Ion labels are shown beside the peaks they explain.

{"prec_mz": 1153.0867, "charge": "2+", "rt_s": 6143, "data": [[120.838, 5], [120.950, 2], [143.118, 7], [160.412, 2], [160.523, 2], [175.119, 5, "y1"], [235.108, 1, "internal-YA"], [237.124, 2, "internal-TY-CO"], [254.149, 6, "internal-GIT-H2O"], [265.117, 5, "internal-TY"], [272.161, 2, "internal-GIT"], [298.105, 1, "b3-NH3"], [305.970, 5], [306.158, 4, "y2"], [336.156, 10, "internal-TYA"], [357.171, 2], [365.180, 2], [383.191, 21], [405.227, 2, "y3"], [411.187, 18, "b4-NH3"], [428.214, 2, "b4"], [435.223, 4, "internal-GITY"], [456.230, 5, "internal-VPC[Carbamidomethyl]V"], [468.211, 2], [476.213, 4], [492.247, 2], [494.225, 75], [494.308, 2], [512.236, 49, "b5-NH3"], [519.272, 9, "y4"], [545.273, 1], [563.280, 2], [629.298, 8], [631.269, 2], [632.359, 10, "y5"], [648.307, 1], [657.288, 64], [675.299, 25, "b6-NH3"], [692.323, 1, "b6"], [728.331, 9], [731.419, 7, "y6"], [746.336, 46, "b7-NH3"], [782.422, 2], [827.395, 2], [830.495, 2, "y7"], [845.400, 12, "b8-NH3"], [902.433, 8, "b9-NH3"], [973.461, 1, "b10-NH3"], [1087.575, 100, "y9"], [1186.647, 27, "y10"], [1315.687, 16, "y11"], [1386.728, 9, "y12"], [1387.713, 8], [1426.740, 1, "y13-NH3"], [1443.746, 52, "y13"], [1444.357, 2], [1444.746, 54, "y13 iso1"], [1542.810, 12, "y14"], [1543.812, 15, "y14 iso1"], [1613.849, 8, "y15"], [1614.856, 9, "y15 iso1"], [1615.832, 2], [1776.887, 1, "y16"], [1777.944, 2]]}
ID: QEGITYAVGAEVPC[Carbamidomethyl]VVLNVMR
ID confidence: 0.99
Mass error: -0.8 ppm; Explained intensity: 70%; Protein: Ferredoxin/flavodoxin oxidoreductase,alpha subunit (CD630_01160, Q18CK8); Taxon: Clostridioides difficile; Precursor neutral mass: 2304.159 Da; Order not fixed by the main ion series: Q1-I4, P13-C14

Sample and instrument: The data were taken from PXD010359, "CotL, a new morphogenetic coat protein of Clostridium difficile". The sample was prepared from Clostridioides difficile 630. The sample: strain: 630; material: spores; extract: total spore proteins, urea 8 M. The peptides result from digestion with trypsin. Instrument = Q Exactive HF; fragmentation = HCD.